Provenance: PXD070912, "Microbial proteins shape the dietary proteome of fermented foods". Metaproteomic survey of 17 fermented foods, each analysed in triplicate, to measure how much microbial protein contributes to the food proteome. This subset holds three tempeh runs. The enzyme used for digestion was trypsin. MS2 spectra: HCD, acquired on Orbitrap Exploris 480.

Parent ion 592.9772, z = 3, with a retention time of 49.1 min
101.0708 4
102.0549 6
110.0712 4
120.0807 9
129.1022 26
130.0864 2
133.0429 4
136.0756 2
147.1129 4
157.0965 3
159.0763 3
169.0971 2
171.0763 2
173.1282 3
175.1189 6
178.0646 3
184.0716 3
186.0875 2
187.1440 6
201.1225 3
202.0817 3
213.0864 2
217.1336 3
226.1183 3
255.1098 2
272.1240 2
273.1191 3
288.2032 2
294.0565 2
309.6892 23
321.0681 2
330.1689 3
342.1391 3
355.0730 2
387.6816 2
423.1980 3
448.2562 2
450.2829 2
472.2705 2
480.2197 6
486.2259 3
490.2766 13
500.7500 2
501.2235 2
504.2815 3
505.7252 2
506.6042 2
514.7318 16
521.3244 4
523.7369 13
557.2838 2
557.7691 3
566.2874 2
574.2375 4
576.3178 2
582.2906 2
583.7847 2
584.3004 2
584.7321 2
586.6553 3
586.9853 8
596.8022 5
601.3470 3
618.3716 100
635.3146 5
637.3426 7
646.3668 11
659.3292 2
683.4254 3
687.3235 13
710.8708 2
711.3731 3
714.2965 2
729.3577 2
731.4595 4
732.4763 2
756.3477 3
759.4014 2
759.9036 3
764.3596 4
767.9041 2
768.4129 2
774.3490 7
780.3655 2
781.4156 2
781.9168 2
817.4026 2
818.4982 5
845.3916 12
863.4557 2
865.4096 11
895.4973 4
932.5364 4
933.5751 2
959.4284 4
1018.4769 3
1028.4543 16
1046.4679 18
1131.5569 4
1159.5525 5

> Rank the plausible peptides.
* AC(cam)RDAISANSIPAFRK (confidence 0.99)

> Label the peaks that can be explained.
618.3716 -> y5, 129.1022 -> y1-H2O, 309.6892 -> y5++, 1046.4679 -> b10, 514.7318 -> b10-H2O++, 1028.4543 -> b10-H2O, 523.7369 -> b10++, 687.3235 -> b6, 845.3916 -> b8, 120.0807 -> imm. F, 774.3490 -> b7, 480.2197 -> b9++, 818.4982 -> y7, 1159.5525 -> b11, 133.0429 -> imm. C(cam), 959.4284 -> b9, 1131.5569 -> a11, 932.5364 -> y8, 731.4595 -> y6, 521.3244 -> y4, 147.1129 -> y1, 574.2375 -> b5, 1018.4769 -> a10, 273.1191 -> int SAN, 173.1282 -> int IS-CO, 423.1980 -> b8++, 601.3470 -> y5-NH3, 202.0817 -> int NS, 756.3477 -> b7-H2O, 184.0716 -> int NS-H2O, 201.1225 -> int IS, 217.1336 -> y3-NH3++, 159.0763 -> int SA, 387.6816 -> b7++, 450.2829 -> y3, 817.4026 -> a8, 130.0864 -> y1-NH3, 659.3292 -> a6, 255.1098 -> int SAN-H2O, 169.0971 -> int PA, 186.0875 -> int AN